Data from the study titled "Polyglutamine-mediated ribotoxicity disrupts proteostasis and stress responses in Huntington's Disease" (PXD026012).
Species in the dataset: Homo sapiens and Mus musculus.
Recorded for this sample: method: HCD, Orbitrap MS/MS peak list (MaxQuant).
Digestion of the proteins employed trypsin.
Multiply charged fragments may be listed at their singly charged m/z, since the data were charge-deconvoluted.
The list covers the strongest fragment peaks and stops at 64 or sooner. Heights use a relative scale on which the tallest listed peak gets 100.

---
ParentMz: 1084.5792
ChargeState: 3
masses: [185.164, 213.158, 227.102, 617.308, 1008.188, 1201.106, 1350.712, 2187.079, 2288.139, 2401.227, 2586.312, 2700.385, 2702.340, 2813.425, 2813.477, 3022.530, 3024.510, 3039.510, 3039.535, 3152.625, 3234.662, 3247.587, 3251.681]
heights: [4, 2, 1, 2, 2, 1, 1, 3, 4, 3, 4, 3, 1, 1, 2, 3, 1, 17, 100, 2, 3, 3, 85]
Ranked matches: no peptide assigned